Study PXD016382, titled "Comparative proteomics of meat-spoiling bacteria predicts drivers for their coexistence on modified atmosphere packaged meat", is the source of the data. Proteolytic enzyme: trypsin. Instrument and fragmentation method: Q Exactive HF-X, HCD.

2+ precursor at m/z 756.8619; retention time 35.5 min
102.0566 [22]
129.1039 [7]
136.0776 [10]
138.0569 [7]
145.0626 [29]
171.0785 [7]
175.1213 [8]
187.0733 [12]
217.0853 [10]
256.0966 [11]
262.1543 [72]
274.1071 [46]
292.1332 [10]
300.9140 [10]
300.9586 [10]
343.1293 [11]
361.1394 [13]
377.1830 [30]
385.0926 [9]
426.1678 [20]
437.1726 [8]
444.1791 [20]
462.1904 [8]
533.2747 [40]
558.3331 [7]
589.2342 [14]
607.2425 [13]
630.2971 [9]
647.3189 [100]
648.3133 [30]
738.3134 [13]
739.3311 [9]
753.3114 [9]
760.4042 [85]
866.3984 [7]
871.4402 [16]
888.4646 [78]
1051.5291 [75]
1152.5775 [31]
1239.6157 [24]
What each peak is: {"y1+ +R": 175.1213, "y2+ +S": 262.1543, "y3+ +D": 377.1830, "y5+ +GV": 533.2747, "y6+ +N": 647.3189, "y7+ +I": 760.4042, "y8+ +Q": 888.4646, "y9+ +Y": 1051.5291, "y10+ +T": 1152.5775, "y11+ +S": 1239.6157, "b2+ +SG": 145.0626, "b3+ +E": 274.1071, "b4+ +S": 361.1394, "b5+ +T": 462.1904, "b7+ +YQ": 753.3114, "b8+ +I": 866.3984, "y6-NH3+": 630.2971, "y8-NH3+": 871.4402, "b3-H2O+": 256.0966, "b4-H2O+": 343.1293, "b5-H2O+": 444.1791, "b6-H2O+": 607.2425, "internal GE": 187.0733, "internal ES": 217.0853, "internal YQ": 292.1332, "E immonium": 102.0566, "Y immonium": 136.0776}
Shortlist: {"SGESTYQINGVDSR": 0.99}
Mods: none | Formula: C61H97N19O26 | Precursor mass error: +15.9 ppm | Explained intensity: 84% | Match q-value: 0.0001 | Measured neutral mass: 1511.709 Da